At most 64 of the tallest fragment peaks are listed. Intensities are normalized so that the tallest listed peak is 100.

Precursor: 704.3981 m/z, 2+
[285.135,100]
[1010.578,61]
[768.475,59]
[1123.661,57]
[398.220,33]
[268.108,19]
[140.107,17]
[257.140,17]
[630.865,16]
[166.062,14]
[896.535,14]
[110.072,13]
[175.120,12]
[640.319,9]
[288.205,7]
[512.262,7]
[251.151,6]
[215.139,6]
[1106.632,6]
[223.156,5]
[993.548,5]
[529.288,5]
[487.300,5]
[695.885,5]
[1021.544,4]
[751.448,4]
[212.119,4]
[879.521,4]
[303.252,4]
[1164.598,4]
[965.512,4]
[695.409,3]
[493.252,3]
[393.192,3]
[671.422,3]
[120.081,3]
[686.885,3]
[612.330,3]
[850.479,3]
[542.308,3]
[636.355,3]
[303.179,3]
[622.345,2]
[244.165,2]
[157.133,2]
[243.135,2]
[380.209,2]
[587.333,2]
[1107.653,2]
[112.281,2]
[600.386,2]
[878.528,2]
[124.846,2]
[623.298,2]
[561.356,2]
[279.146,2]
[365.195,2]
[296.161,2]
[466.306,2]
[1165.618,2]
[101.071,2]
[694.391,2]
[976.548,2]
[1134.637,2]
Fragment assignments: 285.135 is b2 | 1010.578 is y8 | 768.475 is y6 | 1123.661 is y9 | 398.220 is b3 | 257.140 is a2 | 630.865 is y10++ | 896.535 is y7 | 110.072 is imm. H | 175.120 is y1 | 640.319 is b5 | 512.262 is b4 | 251.151 is internal HI | 1106.632 is y9-NH3 | 223.156 is internal HI-CO | 993.548 is y8-NH3 | 487.300 is y3 | 695.885 is parent-NH3++ | 751.448 is y6-NH3 | 493.252 is internal HINQ | 671.422 is y5 | 120.081 is imm. F | 612.330 is a5 | 303.179 is y2 | 622.345 is y10-NH3++ | 380.209 is b3-H2O | 600.386 is y4 | 623.298 is b5-NH3 | 365.195 is internal HIN | 466.306 is internal PALK[+56.0262] | 101.071 is imm. Q
Sequence: FHINQPALK[+56.0262]QR
Certainty: 90%
Chemical formula: C64H102N20O16 | Share of listed intensity explained: 77% | Bonds covered: 10 of 10 | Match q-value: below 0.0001 | From protein: Outer mitochondrial transmembrane helix translocase (ATAD1, Q8NBU5) | Species: Homo sapiens | Observed mass: 1406.782 Da

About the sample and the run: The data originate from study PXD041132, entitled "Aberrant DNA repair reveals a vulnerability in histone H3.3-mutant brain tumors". The sample material stems from Homo sapiens. Total extracts run on SDS-PAGE; histone and SNAP-H3.3 bands excised, propionylated, trypsin digested, C8 StageTip cleaned; C18 nanoLC 50-min gradient, Q Exactive HF DDA top10. Experimental condition: strain: U2OS; material: cells (histone gel bands from total extract). The proteins were cleaved with trypsin. These are HCD spectra acquired on Q Exactive HF.